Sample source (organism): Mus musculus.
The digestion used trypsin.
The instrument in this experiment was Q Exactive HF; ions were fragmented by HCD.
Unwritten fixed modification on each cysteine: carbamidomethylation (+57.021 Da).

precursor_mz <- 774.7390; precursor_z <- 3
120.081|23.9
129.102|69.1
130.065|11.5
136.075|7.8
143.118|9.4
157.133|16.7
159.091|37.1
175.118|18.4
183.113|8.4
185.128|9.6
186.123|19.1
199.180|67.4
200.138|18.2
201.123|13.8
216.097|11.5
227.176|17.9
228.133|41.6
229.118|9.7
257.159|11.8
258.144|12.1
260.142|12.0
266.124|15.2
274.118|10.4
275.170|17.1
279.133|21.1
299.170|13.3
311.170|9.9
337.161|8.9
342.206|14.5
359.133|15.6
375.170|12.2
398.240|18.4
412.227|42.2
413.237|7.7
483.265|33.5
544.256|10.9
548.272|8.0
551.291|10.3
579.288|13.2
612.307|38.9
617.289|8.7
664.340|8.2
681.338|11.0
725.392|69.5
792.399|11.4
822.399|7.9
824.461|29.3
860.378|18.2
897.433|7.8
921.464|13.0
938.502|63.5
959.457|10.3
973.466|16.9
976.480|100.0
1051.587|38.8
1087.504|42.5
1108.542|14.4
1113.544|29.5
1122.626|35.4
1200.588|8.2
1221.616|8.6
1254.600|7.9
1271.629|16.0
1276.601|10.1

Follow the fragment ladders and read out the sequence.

The 3+ precursor ion, m/z 774.7390, has neutral mass 2321.195 Da.

y series | from C-terminus | start H2O + H+ (19.018):
y2 275.170: +256.152 = possibly K + Q
y3 412.227: +137.057 = H
y4 483.265: +71.038 = A
y5 612.307: +129.042 = E
y6 725.392: +113.085 = L/I
y7 824.461: +99.069 = V
y8 938.502: +114.041 = N
y9 1051.587: +113.085 = L/I
y10 1122.626: +71.039 = A
Last y -> MH+ (whole peptide): 1199.58 = an unassigned stretch

From the N-terminus, the b series, with one proton (1.007) as its origin:
b2 260.142: +259.135 = possibly K + M
b3 375.170: +115.028 = D
b5 617.289: +242.119 = possibly E + L/I, or K + N, or N + Q
b7 860.378: +243.089 = possibly D + Q, or E + N, or G + W
b8 973.466: +113.088 = L/I
b9 1087.504: +114.038 = N
b10 1200.588: +113.084 = L/I
b11 1271.629: +71.041 = A

The steps fix {259.135}D{242.119}{243.089}LNLALNVLEAH{256.152}, where a mass stands for residues that they leave open. Each L may be isoleucine.

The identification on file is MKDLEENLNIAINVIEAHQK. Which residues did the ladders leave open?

MK weighs 259.135, for the gap of 259.135.
LE weighs 242.127, for the gap of 242.119.
EN weighs 243.086, for the gap of 243.089.
QK weighs 256.154, for the gap of 256.152.
The peptide's calculated mass is 2321.205 Da.

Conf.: confident
Ions assigned:
y1-H2O	129.102
int. IA-CO	157.133
int. IA	185.128
int. NL-CO	200.138
int. DL-CO	201.123
int. NL	228.133
int. DL	229.118
y2-H2O	257.159
y2-NH3	258.144
b2	260.142
int. HQ	266.124
y2	275.170
int. NIA	299.170
int. AHQ	337.161
b3	375.170
int. AINV	398.240
y3	412.227
int. VIEA	413.237
y4	483.265
b9²⁺	544.256
y5	612.307
b5	617.289
y6	725.392
y7	824.461
b7	860.378
y8	938.502
b8	973.466
y9	1051.587
b9	1087.504
y10	1122.626
b10	1200.588
b11-NH3	1254.600
b11	1271.629